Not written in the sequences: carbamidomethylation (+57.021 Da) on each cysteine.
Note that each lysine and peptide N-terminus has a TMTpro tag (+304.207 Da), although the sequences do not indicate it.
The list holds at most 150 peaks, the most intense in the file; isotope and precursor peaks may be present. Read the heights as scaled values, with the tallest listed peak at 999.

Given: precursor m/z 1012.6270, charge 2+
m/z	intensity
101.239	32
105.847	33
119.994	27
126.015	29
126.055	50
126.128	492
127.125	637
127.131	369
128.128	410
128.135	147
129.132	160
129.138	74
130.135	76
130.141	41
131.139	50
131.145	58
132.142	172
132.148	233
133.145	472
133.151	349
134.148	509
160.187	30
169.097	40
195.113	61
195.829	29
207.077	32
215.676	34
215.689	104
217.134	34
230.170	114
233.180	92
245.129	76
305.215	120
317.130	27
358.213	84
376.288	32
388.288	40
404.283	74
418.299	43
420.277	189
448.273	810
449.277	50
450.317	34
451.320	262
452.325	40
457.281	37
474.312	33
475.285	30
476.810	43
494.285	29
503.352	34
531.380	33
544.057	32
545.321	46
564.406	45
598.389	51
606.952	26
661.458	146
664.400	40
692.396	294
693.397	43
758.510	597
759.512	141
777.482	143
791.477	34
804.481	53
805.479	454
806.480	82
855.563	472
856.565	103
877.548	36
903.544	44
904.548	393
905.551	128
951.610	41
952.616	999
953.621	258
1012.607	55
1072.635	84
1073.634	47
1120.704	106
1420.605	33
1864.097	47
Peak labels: 451.32 -> y1 +K, 564.41 -> y2 +L, 661.46 -> y3 +P, 758.51 -> y4 +P, 855.56 -> y5 +P, 952.62 -> y6 +P, 476.81 -> y6(2+), 1120.70 -> y8 +PA, 448.27 -> b1 +E[+14.0157], 545.32 -> b2 +P, 692.40 -> b3 +F, 805.48 -> b4 +L, 904.55 -> b5 +V, 1072.64 -> b7 +PA, 420.28 -> a1, 664.40 -> a3, 777.48 -> a4, 169.10 -> int PA, 195.11 -> int PP, 217.13 -> int PF-CO, 245.13 -> int PF, 358.21 -> int PFL, 457.28 -> int PFLV, 305.22 -> whole tag, 126.13 -> reporter, 127.13 -> reporter, 127.13 -> reporter, 128.13 -> reporter, 128.14 -> reporter, 129.13 -> reporter, 129.14 -> reporter, 130.14 -> reporter, 130.14 -> reporter, 131.14 -> reporter, 131.15 -> reporter, 132.14 -> reporter, 132.15 -> reporter, 133.15 -> reporter, 133.15 -> reporter, 134.15 -> reporter, 449.28 -> b1 13C, 452.33 -> y1 13C, 693.40 -> b3 13C, 759.51 -> y4 13C, 806.48 -> b4 13C, 856.57 -> y5 13C, 905.55 -> b5 13C, 953.62 -> y6 13C, 1073.63 -> b7 13C
Best hit: E[+14.0157]PFLVPAPPPPLK (prob. 90%)
Modifications: methylation on E1
Chemical formula: C87[13C]14H160N16[15N]4O22
Bonds covered: 11 of 12
Source protein: 7SK snRNA methylphosphate capping enzyme (MEPCE, Q7L2J0)

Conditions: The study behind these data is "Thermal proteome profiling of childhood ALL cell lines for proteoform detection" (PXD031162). The sample derives from Homo sapiens. Sample details: material: cells; health: childhood B cell precursor acute lymphoblastic leukemia; extract: soluble protein after heat treatment; fraction: 56. The proteins were cleaved with trypsin. The instrument in this experiment was Q Exactive HF; ions were fragmented by HCD.